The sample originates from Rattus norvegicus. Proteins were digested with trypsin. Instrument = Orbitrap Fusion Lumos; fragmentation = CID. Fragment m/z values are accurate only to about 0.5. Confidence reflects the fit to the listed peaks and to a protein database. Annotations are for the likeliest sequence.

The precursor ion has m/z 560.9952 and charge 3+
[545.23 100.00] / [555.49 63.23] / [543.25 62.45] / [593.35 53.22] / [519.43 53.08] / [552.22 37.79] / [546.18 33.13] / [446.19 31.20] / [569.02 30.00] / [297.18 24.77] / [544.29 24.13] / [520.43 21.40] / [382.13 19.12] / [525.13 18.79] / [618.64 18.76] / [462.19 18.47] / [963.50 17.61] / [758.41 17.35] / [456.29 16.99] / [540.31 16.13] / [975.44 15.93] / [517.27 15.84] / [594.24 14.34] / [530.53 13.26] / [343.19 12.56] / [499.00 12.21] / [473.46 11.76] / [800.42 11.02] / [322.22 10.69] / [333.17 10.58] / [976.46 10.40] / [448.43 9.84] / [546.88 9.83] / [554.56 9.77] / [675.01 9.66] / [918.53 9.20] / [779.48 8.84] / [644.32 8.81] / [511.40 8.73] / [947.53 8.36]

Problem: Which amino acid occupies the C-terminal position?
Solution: The residue is arginine (R).

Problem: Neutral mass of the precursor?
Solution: The neutral mass is 1679.964 Da, from (m/z − 1.00728) × 3.

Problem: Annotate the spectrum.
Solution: y3 +ASR 333.17; y4 +I 446.19; y5 +V 545.23; y6 +V 644.32; y7 +N 758.41; y8 +C[Carbamidomethyl] 918.53; y9 +G 975.44; b1 +[TMT6plex]-L 343.19; b2 +L 456.29; b3 +H 593.35; b3++ 297.18; b5++ +LG 382.13; b6++ +C[Carbamidomethyl] 462.19; b7++ +N 519.43; b8++ +V 569.02; b9++ +V 618.64; b10++ +I 675.01; y5 iso1 546.18; b3 iso1 594.24; y9 iso1 976.46

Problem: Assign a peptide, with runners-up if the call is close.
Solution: [TMT6plex]-LLHLGC[Carbamidomethyl]NVVIASR
Reliability: firm

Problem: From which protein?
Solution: Peroxisomal trans-2-enoyl-CoA reductase (Pecr, Q9WVK3), residues 38 to 50.

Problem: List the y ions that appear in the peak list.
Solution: y3, y4, y5, y6, y7, y8 and y9.